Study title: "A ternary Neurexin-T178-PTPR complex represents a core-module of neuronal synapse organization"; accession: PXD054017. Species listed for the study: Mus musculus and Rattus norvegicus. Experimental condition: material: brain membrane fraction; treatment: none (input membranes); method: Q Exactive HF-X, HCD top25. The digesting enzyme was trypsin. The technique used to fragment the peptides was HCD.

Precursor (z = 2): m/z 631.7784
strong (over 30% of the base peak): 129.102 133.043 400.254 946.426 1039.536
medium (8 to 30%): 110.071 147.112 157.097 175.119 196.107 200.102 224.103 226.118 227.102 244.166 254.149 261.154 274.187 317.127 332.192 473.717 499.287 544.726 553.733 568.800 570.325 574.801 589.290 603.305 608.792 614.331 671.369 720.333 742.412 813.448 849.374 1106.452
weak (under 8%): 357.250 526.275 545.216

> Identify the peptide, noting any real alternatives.
GVC(+57.02)PEMEQAGGK
Chance of being right: 0.99

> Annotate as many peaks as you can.
- imm(C(cam)), 133.043
- y9, 946.426
- a2, 129.102
- y10 2+, 553.733
- b3, 317.127
- y10-H2O 2+, 544.726
- y9 2+, 473.717
- y7, 720.333
- y1, 147.112
- b2, 157.097
- y8, 849.374
- internal-QA, 200.102
- y6, 589.290
- y4, 332.192
- y3, 261.154
- internal-PE, 227.102
- y10, 1106.452
- y10-NH3 2+, 545.216

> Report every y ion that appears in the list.
y1, y3, y4, y6, y7, y8, y9 and y10.